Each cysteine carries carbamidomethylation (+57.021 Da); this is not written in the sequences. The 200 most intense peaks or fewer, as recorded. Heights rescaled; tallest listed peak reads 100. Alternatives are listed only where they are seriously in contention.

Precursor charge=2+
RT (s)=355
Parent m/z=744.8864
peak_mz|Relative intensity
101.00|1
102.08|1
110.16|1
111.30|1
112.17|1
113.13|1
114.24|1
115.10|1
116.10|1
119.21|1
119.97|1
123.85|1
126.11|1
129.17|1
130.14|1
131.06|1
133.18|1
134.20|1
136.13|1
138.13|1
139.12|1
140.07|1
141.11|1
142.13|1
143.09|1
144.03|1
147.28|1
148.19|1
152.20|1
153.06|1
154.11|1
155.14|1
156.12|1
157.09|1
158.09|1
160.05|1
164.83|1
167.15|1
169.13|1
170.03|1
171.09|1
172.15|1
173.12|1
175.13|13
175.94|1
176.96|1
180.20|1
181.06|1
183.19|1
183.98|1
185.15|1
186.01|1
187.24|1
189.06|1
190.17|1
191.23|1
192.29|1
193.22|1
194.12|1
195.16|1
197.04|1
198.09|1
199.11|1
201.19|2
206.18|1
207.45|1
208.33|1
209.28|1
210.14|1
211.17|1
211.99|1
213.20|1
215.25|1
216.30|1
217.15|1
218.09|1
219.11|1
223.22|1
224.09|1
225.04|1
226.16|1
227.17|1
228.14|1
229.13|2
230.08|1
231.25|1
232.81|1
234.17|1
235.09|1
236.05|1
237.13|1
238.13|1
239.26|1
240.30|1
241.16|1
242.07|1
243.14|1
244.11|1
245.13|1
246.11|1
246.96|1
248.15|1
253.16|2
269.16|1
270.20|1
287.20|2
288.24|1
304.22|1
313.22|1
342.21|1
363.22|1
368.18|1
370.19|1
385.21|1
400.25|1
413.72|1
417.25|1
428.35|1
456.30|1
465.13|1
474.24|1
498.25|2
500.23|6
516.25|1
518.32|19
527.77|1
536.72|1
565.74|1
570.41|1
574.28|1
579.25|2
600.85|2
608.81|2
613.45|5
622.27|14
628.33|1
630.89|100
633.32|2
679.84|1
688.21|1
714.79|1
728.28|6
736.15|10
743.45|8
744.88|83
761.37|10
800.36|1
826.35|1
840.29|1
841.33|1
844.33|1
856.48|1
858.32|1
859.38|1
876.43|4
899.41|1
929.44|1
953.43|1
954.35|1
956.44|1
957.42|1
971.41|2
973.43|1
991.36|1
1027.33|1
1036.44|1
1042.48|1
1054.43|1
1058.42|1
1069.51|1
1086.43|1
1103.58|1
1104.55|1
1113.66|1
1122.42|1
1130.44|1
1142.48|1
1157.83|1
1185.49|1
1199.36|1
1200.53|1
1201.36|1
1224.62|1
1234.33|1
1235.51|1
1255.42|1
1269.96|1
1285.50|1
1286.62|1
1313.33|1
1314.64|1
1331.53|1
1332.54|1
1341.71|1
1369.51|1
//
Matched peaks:
175.13: y1
518.32: y4
633.32: y5
761.37: y6
876.43: y7
630.89: y10++
229.13: b2
613.45: b5
728.28: b6
500.23: y4-H2O
622.27: y10-H2O++ or y10-NH3++
736.15: precursor-H2O++
Interpretation: LDLRDDKDTIER
Posterior probability: 0.99
Calculated monoisotopic mass: 1487.7580 Da
Mass error: +0.2 ppm
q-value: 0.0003

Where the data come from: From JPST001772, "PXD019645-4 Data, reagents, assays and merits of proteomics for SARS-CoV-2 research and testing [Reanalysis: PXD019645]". Peptides were generated by digestion with trypsin. Instrument used: Orbitrap Fusion Lumos. Fragment m/z values are accurate only to about 0.5.